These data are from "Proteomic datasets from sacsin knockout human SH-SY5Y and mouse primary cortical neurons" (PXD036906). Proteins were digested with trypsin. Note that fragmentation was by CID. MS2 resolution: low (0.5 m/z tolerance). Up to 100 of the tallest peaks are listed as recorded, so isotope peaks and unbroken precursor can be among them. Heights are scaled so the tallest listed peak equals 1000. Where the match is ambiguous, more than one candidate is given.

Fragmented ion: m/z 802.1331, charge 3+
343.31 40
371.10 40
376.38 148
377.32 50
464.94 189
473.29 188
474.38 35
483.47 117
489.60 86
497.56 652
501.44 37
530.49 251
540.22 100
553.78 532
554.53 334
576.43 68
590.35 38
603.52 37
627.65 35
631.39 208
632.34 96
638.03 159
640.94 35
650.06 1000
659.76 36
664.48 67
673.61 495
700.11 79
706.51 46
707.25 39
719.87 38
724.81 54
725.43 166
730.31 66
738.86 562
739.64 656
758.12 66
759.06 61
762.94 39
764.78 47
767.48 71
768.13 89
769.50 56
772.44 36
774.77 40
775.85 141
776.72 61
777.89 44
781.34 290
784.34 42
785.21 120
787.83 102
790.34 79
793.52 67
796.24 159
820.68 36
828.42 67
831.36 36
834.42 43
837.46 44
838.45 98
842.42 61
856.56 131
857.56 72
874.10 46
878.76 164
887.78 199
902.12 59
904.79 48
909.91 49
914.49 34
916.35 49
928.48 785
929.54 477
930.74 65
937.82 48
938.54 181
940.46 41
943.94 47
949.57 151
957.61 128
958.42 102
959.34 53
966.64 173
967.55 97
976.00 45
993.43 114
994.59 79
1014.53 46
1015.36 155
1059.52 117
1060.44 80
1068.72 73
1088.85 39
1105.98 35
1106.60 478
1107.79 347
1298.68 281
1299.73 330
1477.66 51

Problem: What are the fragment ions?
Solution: 376.38 -> y1 | 377.32 -> y1+i | 464.94 -> y7(2+) | 473.29 -> y2 | 474.38 -> y2+i | 497.56 -> b6(2+) | 530.49 -> y8(2+) or y3 | 553.78 -> b7(2+) | 631.39 -> y4 | 632.34 -> y4+i | 638.03 -> b9(2+) | 650.06 -> y11(2+) | 673.61 -> b10(2+) | 706.51 -> y12(2+) | 738.86 -> b11(2+) | 787.83 -> b12(2+) | 796.24 -> parent-H2O(3+) | 838.45 -> b5-H2O or b13(2+) | 856.56 -> b5 | 857.56 -> b5+i | 887.78 -> b14(2+) | 928.48 -> y7 | 929.54 -> y7+i | 957.61 -> b16-H2O(2+) | 966.64 -> b16(2+) | 993.43 -> b6 | 994.59 -> b6+i | 1015.36 -> b17(2+) | 1059.52 -> y8 | 1060.44 -> y8+i | 1106.60 -> b7 | 1107.79 -> b7+i | 1298.68 -> y11

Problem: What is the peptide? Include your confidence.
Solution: [TMT6plex]-WLVIDHIPAAMPTVTGPK[TMT6plex], firm, 99%

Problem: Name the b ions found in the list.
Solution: b5, b6, b7, b9, b10, b11, b12, b14, b16 and b17.

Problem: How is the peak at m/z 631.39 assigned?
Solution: The peak at m/z 631.39 is assigned to y4, which represents the last 4 residues (TGPK), charge 1+.

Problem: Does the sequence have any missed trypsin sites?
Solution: No.

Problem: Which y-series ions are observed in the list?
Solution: y1, y2, y4, y7, y8, y11 and y12.